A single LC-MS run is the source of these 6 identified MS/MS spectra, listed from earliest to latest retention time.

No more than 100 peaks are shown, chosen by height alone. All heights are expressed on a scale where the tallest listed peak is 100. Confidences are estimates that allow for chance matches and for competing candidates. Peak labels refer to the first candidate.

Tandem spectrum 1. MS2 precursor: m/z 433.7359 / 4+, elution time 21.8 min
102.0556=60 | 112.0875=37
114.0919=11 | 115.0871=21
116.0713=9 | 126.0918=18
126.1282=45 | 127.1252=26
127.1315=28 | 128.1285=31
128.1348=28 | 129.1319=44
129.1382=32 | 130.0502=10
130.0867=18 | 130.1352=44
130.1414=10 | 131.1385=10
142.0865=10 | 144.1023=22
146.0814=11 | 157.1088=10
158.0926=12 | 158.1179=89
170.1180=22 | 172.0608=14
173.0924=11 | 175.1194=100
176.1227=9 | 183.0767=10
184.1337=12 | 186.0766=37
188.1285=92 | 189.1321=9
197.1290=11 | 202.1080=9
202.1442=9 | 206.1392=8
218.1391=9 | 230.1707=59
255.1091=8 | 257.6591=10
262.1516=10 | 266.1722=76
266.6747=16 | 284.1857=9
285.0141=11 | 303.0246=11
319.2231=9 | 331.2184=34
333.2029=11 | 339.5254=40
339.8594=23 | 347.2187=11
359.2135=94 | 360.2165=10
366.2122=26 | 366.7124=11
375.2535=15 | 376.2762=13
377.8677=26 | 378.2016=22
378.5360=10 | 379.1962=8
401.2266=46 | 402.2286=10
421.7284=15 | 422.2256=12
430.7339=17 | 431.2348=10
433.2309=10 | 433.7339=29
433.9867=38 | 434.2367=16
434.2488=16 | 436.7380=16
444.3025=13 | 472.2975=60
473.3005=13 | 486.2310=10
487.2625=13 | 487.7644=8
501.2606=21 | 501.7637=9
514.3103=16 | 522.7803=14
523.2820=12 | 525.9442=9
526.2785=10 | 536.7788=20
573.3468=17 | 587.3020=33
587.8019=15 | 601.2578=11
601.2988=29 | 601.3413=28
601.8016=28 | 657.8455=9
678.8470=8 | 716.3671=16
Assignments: 175.1194 -> y1; 359.2135 -> b1; 266.1722 -> y4++; 102.0556 -> E immonium; 472.2975 -> b2; 230.1707 -> cleaved tag; 401.2266 -> y3-NH3; 126.1282 -> tag reporter; 129.1319 -> tag reporter; 130.1352 -> tag reporter; 339.5254 -> y8+++; 433.9867 -> parent++++ isotope; 112.0875 -> R-NH3 immonium; 331.2184 -> y2; 129.1382 -> tag reporter; 128.1285 -> tag reporter; 433.7339 -> parent++++; 601.2988 -> b8++; 601.3413 -> b3; 601.8016 -> b8++ isotope; 128.1348 -> tag reporter; 127.1315 -> tag reporter; 366.2122 -> y6++; 377.8677 -> y9+++; 127.1252 -> tag reporter; 339.8594 -> y8+++ isotope; 378.2016 -> y9+++ isotope; 501.2606 -> b6++; 536.7788 -> b7++; 430.7339 -> y7++; 573.3468 -> a3; 514.3103 -> y4-NH3; 436.7380 -> b5++; 716.3671 -> b4; 434.2367 -> parent++++ 2nd isotope; 266.6747 -> y4++ isotope; 421.7284 -> y7-H2O++; 444.3025 -> a2; 473.3005 -> b2 isotope; 158.0926 -> y1-NH3; 366.7124 -> y6++ isotope; 402.2286 -> y3-NH3 isotope; 157.1088 -> y1-H2O; 360.2165 -> b1 isotope; 431.2348 -> y7++ isotope; 378.5360 -> y9+++ 2nd isotope; 130.1414 -> tag reporter; 486.2310 -> REAE internal; 131.1385 -> tag reporter; 257.6591 -> y4-NH3++; 657.8455 -> b9++; 501.7637 -> b6++ isotope; 176.1227 -> y1 isotope; 678.8470 -> y11-NH3++
Best candidate: [TMT6plex]-ELEDREAELSRR
Match confidence: very strong
Molecular formula: C68[13C]4H123N22[15N]O26
Precursor mass error: +1.8 ppm
Share of listed intensity explained: 66%
Cleavages seen: 11 of 11
Protein match: MICOS complex subunit Mic25 (Chchd6, Q91VN4)
Taxon: Mus musculus

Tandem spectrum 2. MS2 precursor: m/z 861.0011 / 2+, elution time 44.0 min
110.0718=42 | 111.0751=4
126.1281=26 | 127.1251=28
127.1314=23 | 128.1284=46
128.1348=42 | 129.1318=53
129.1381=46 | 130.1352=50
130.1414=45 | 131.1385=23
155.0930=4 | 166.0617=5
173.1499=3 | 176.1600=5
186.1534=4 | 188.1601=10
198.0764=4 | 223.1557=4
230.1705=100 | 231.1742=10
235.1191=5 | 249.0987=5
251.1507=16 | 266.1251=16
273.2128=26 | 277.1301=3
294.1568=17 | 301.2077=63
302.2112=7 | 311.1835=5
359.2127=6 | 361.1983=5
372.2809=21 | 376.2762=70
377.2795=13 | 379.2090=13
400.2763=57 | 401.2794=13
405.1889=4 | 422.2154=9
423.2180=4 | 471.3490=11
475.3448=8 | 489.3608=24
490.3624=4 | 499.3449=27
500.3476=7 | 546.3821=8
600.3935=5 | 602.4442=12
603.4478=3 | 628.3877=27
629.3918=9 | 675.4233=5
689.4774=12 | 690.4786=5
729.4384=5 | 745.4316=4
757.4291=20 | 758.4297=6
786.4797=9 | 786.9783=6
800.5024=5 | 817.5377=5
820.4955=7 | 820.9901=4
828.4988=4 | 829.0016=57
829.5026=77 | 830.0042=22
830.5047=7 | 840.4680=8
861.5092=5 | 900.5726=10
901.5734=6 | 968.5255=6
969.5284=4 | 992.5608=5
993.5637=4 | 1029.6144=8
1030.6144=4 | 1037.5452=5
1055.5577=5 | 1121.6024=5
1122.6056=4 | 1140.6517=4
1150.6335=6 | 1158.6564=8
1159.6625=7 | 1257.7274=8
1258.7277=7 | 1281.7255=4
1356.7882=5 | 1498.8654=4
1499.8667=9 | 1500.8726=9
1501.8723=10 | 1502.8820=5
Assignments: 230.1705 -> cleaved tag; 829.5026 -> parent-CH4SO++ isotope; 376.2762 -> y1; 301.2077 -> b1; 829.0016 -> parent-CH4SO++; 400.2763 -> b2; 129.1318 -> tag reporter; 130.1352 -> tag reporter; 129.1381 -> tag reporter; 128.1284 -> tag reporter; 130.1414 -> tag reporter; 128.1348 -> tag reporter; 127.1251 -> tag reporter; 628.3877 -> b4; 499.3449 -> b3; 126.1281 -> tag reporter; 273.2128 -> a1; 489.3608 -> y2; 127.1314 -> tag reporter; 131.1385 -> tag reporter; 830.0042 -> parent-CH4SO++ 2nd isotope; 372.2809 -> a2; 757.4291 -> b5; 377.2795 -> y1 isotope; 401.2794 -> b2 isotope; 689.4774 -> y4; 602.4442 -> y3; 471.3490 -> a3; 900.5726 -> y6-CH4SO; 231.1742 -> cleaved tag isotope; 629.3918 -> b4 isotope; 1029.6144 -> y7-CH4SO; 840.4680 -> b6-CH4SO; 1257.7274 -> y9-CH4SO; 1158.6564 -> y8-CH4SO; 302.2112 -> b1 isotope; 500.3476 -> b3 isotope; 1258.7277 -> y9-CH4SO isotope; 1159.6625 -> y8-CH4SO isotope; 830.5047 -> parent-CH4SO++ 3rd isotope; 758.4297 -> b5 isotope; 901.5734 -> y6-CH4SO isotope; 968.5255 -> b7-CH4SO; 729.4384 -> a5; 600.3935 -> a4; 817.5377 -> y5; 1356.7882 -> y10-CH4SO; 1055.5577 -> b8-CH4SO; 690.4786 -> y4 isotope; 800.5024 -> y5-NH3; 969.5284 -> b7-CH4SO isotope; 490.3624 -> y2 isotope; 1030.6144 -> y7-CH4SO isotope; 1281.7255 -> b10-CH4SO; 603.4478 -> y3 isotope
Best candidate: [TMT6plex]-AVVEEM[Oxidation]QSLLK[TMT6plex]
Match confidence: very strong
Molecular formula: C70[13C]8H135N15[15N]2O23S
Precursor mass error: +1.7 ppm
Share of listed intensity explained: 79%
Cleavages seen: 10 of 10
Protein match: Transducin beta-like protein 2 (Tbl2, Q9R099)
Taxon: Mus musculus

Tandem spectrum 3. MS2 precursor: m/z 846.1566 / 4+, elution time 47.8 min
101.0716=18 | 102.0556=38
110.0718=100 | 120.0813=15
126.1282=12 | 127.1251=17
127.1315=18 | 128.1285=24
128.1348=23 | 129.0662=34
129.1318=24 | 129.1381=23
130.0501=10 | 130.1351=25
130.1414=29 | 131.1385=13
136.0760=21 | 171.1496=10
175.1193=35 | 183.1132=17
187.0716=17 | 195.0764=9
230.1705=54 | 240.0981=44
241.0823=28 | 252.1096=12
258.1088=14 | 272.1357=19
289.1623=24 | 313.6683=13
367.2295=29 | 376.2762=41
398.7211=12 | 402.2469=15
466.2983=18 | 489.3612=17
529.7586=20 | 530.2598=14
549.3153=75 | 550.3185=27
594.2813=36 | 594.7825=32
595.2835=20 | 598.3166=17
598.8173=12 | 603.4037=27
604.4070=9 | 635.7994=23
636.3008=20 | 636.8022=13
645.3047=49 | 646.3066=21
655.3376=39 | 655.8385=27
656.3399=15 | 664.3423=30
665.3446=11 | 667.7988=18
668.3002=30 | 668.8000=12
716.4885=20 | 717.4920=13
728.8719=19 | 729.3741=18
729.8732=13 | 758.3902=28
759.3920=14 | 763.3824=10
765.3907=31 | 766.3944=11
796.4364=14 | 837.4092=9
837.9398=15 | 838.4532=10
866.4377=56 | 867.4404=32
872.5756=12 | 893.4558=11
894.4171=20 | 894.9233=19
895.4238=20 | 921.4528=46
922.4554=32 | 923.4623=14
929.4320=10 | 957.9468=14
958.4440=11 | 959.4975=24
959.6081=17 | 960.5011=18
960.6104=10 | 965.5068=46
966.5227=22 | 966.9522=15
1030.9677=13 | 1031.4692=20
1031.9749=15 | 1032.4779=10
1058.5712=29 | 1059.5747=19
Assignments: 110.0718 -> H immonium; 549.3153 -> y4; 866.4377 -> y7; 230.1705 -> cleaved tag; 965.5068 -> y8; 240.0981 -> EQ-H2O internal; 655.3376 -> b9++; 102.0556 -> E immonium; 175.1193 -> y1; 867.4404 -> y7 isotope; 765.3907 -> y6; 664.3423 -> y5; 130.1414 -> tag reporter; 1058.5712 -> b7; 367.2295 -> b1; 550.3185 -> y4 isotope; 655.8385 -> b9++ isotope; 130.1351 -> tag reporter; 289.1623 -> y2; 959.4975 -> b6; 129.1318 -> tag reporter; 128.1285 -> tag reporter; 128.1348 -> tag reporter; 129.1381 -> tag reporter; 136.0760 -> Y immonium; 1031.4692 -> b16++ isotope; 894.4171 -> b13++; 895.4238 -> b13++ 2nd isotope; 272.1357 -> y2-NH3; 728.8719 -> b10++; 1059.5747 -> b7 isotope; 894.9233 -> b13++ isotope; 466.2983 -> b2; 729.3741 -> b10++ isotope; 960.5011 -> b6 isotope; 127.1315 -> tag reporter; 101.0716 -> Q immonium; 598.3166 -> b8++; 127.1251 -> tag reporter; 187.0716 -> GE internal; 402.2469 -> y3; 656.3399 -> b9++ 2nd isotope; 120.0813 -> F immonium; 1031.9749 -> b16++ 2nd isotope; 796.4364 -> b5; 258.1088 -> EQ internal; 131.1385 -> tag reporter; 729.8732 -> b10++ 2nd isotope; 313.6683 -> b3++; 1030.9677 -> b16++; 126.1282 -> tag reporter; 398.7211 -> b5++; 252.1096 -> HN internal; 598.8173 -> b8++ isotope; 766.3944 -> y6 isotope; 665.3446 -> y5 isotope; 929.4320 -> b14-NH3++; 763.3824 -> b11-H2O++; 1032.4779 -> b16++ 3rd isotope
Best candidate: [TMT6plex]-HVC[Carbamidomethyl]LGYVHNFSEDSGEEQVVTTDFINR
Match confidence: very strong
Molecular formula: C144[13C]4H222N39[15N]O49S
Precursor mass error: +1.1 ppm
Share of listed intensity explained: 64%
Cleavages seen: 19 of 26
Protein match: Pyruvate dehydrogenase phosphatase regulatory subunit, mitochondrial (Pdpr, Q7TSQ8)
Taxon: Mus musculus

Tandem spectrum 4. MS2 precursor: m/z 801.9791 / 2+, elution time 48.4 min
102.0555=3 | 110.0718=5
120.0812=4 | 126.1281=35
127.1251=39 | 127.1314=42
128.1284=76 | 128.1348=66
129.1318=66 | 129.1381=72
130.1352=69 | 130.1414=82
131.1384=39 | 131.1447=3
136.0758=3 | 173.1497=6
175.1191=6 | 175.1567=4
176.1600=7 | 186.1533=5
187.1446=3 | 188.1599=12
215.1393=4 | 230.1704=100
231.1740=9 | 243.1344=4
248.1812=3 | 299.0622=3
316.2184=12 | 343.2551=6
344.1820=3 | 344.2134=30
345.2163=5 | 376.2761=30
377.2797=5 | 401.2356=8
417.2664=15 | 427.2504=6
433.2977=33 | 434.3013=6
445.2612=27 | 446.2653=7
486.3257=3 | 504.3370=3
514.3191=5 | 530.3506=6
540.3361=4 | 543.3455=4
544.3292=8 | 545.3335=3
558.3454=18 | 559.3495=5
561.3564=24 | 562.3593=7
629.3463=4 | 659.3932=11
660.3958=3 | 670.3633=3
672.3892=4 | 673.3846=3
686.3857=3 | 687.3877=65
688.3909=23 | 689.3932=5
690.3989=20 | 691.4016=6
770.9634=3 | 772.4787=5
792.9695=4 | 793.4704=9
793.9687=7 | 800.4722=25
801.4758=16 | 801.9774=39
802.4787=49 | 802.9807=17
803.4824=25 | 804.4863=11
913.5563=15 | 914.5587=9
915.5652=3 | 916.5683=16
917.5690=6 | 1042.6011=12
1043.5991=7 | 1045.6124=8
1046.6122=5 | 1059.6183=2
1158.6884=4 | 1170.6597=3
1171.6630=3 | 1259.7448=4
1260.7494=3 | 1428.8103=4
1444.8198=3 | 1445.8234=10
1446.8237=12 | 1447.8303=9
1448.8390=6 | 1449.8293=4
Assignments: 230.1704 -> cleaved tag; 130.1414 -> tag reporter; 128.1284 -> tag reporter; 129.1381 -> tag reporter; 130.1352 -> tag reporter; 128.1348 -> tag reporter; 129.1318 -> tag reporter; 687.3877 -> b4; 802.4787 -> parent++ isotope; 127.1314 -> tag reporter; 127.1251 -> tag reporter; 131.1384 -> tag reporter; 801.9774 -> parent++; 126.1281 -> tag reporter; 433.2977 -> y2; 344.2134 -> b1; 376.2761 -> y1; 445.2612 -> b2; 803.4824 -> parent++ 3rd isotope; 561.3564 -> y3; 688.3909 -> b4 isotope; 690.3989 -> y4; 558.3454 -> b3; 802.9807 -> parent++ 2nd isotope; 916.5683 -> y6; 417.2664 -> a2; 913.5563 -> b6; 1042.6011 -> b7; 316.2184 -> a1; 659.3932 -> a4; 793.4704 -> parent-NH3++; 231.1740 -> cleaved tag isotope; 914.5587 -> b6 isotope; 1045.6124 -> y7; 544.3292 -> y3-NH3; 562.3593 -> y3 isotope; 793.9687 -> parent-NH3++ isotope; 446.2653 -> b2 isotope; 1043.5991 -> b7 isotope; 917.5690 -> y6 isotope; 691.4016 -> y4 isotope; 427.2504 -> b2-H2O; 530.3506 -> a3; 434.3013 -> y2 isotope; 559.3495 -> b3 isotope; 377.2797 -> y1 isotope; 689.3932 -> b4 2nd isotope; 1046.6122 -> y7 isotope; 345.2163 -> b1 isotope; 1158.6884 -> y8; 672.3892 -> y4-H2O; 1259.7448 -> y9; 792.9695 -> parent-H2O++; 243.1344 -> LE internal; 543.3455 -> y3-H2O; 540.3361 -> b3-H2O; 215.1393 -> TL internal; 131.1447 -> tag reporter; 1170.6597 -> b8; 670.3633 -> b4-NH3; 1171.6630 -> b8 isotope; 1260.7494 -> y9 isotope; 545.3335 -> y3-NH3 isotope; 102.0555 -> E immonium; 344.1820 -> TLE internal; 915.5652 -> b6 2nd isotope; 660.3958 -> a4 isotope; 187.1446 -> TL-CO internal
Best candidate: [TMT6plex]-NTLEILEQGK[TMT6plex]
Match confidence: very strong
Molecular formula: C65[13C]8H125N15[15N]2O22
Precursor mass error: +2.6 ppm
Share of listed intensity explained: 87%
Cleavages seen: 8 of 9
Protein match: Thiosulfate sulfurtransferase/rhodanese-like domain-containing protein 3 (Tstd3, Q9D0B5)
Taxon: Mus musculus

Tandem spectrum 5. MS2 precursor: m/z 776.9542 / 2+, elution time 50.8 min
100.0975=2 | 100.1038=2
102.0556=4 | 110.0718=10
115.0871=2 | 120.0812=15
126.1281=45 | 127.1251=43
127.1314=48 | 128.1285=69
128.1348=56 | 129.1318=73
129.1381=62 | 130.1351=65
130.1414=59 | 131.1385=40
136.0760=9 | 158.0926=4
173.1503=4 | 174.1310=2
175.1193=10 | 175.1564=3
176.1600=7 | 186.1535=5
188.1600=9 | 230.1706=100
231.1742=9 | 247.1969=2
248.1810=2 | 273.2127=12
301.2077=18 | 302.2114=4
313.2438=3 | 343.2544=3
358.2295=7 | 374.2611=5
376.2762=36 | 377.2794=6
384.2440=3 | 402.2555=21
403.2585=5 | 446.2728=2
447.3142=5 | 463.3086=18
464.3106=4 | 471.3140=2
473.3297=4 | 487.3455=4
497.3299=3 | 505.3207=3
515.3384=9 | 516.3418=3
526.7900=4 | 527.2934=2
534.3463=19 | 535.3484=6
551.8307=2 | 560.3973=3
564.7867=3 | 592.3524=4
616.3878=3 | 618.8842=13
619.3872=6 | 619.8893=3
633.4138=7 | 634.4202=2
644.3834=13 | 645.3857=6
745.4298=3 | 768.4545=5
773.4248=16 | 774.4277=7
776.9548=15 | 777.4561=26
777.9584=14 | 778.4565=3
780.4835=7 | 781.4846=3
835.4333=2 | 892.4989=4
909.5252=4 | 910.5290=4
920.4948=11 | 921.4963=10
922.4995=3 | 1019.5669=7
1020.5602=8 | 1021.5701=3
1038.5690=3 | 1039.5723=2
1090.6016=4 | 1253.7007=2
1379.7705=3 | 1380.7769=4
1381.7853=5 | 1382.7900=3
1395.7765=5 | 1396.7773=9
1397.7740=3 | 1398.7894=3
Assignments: 230.1706 -> cleaved tag; 129.1318 -> tag reporter; 128.1285 -> tag reporter; 130.1351 -> tag reporter; 129.1381 -> tag reporter; 130.1414 -> tag reporter; 128.1348 -> tag reporter; 127.1314 -> tag reporter; 126.1281 -> tag reporter; 127.1251 -> tag reporter; 131.1385 -> tag reporter; 376.2762 -> y1; 777.4561 -> parent++ isotope; 402.2555 -> b2; 534.3463 -> y3; 301.2077 -> b1; 463.3086 -> y2; 773.4248 -> b5; 776.9548 -> parent++; 120.0812 -> F immonium; 777.9584 -> parent++ 2nd isotope; 644.3834 -> b4; 273.2127 -> a1; 920.4948 -> b6; 921.4963 -> b6 isotope; 515.3384 -> b3; 231.1742 -> cleaved tag isotope; 1020.5602 -> y7-H2O; 1019.5669 -> b7; 633.4138 -> y4; 774.4277 -> b5 isotope; 780.4835 -> y5; 377.2794 -> y1 isotope; 535.3484 -> y3 isotope; 645.3857 -> b4 isotope; 403.2585 -> b2 isotope; 374.2611 -> a2; 487.3455 -> a3; 102.0556 -> E immonium; 892.4989 -> y6-NH3; 910.5290 -> y6 isotope; 909.5252 -> y6; 1090.6016 -> b8; 464.3106 -> y2 isotope; 302.2114 -> b1 isotope; 781.4846 -> y5 isotope; 778.4565 -> parent++ 3rd isotope; 922.4995 -> b6 2nd isotope; 516.3418 -> b3 isotope; 745.4298 -> a5; 1038.5690 -> y7; 497.3299 -> b3-H2O; 1021.5701 -> y7-H2O isotope; 384.2440 -> b2-H2O; 616.3878 -> y4-NH3; 634.4202 -> y4 isotope; 1039.5723 -> y7 isotope
Best candidate: [TMT6plex]-ATIEEFVASK[TMT6plex]
Match confidence: very strong
Molecular formula: C65[13C]8H119N13[15N]2O21
Precursor mass error: +1.6 ppm
Share of listed intensity explained: 85%
Cleavages seen: 9 of 9
Protein match: DNA-binding protein SMUBP-2 (Ighmbp2, P40694)
Taxon: Mus musculus

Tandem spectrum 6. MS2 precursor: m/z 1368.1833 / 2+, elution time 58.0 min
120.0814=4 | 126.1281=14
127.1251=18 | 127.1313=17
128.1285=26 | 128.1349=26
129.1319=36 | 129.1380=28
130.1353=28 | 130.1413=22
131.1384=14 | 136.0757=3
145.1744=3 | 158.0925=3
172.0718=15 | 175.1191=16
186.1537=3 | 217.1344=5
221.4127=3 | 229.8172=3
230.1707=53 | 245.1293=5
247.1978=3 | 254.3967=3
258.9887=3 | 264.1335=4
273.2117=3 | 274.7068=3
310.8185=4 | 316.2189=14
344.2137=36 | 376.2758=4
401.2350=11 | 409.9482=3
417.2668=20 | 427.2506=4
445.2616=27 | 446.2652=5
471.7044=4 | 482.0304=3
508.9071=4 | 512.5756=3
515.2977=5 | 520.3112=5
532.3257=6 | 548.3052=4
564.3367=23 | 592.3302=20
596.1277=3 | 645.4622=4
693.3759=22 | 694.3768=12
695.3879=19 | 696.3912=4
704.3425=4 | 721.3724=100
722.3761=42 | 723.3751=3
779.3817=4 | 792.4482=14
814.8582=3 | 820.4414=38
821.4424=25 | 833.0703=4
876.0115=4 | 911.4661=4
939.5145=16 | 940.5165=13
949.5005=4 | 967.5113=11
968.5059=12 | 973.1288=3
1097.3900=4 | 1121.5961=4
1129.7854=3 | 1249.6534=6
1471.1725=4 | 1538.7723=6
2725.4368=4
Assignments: 721.3724 -> b4; 230.1707 -> cleaved tag; 722.3761 -> b4 isotope; 820.4414 -> b5; 344.2137 -> b1; 129.1319 -> tag reporter; 129.1380 -> tag reporter; 130.1353 -> tag reporter; 445.2616 -> b2; 128.1285 -> tag reporter; 128.1349 -> tag reporter; 821.4424 -> b5 isotope; 564.3367 -> a3; 693.3759 -> a4; 130.1413 -> tag reporter; 592.3302 -> b3; 417.2668 -> a2; 695.3879 -> y5; 127.1251 -> tag reporter; 127.1313 -> tag reporter; 939.5145 -> a6; 175.1191 -> y1; 316.2189 -> a1; 126.1281 -> tag reporter; 131.1384 -> tag reporter; 792.4482 -> a5; 940.5165 -> a6 isotope; 694.3768 -> a4 isotope; 967.5113 -> b6; 1249.6534 -> y11; 532.3257 -> y4; 446.2652 -> b2 isotope; 217.1344 -> FP-CO internal; 515.2977 -> y4-NH3; 245.1293 -> FP internal; 427.2506 -> b2-H2O; 696.3912 -> y5 isotope; 120.0814 -> F immonium; 704.3425 -> b4-NH3; 1121.5961 -> y9; 911.4661 -> y7; 949.5005 -> b6-H2O; 158.0925 -> y1-NH3; 723.3751 -> b4 2nd isotope; 136.0757 -> Y immonium
Best candidate: [TMT6plex]-NTFEVFPM[Oxidation]TSSGAPISEYPFIR
Match confidence: very strong
Molecular formula: C123[13C]4H188N27[15N]O37S
Precursor mass error: +0.2 ppm
Share of listed intensity explained: 85%
Cleavages seen: 12 of 21
Protein match: Disco interacting protein 2 homolog C (Dip2c, E9PWR4)
Taxon: Mus musculus

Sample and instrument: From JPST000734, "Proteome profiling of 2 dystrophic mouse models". The sample was prepared from Mus musculus. The sample: strain: C57BL/6 background; material: tibialis anterior muscle; health: mixed: healthy and Duchenne muscular dystrophy models; time: 16 weeks of age; multiplexed genotypes: wild type, mdx, mdx52 (3 mice each); fraction: IEF fraction 52. Digestion enzyme: trypsin. The instrument in this experiment was Q Exactive; ions were fragmented by HCD.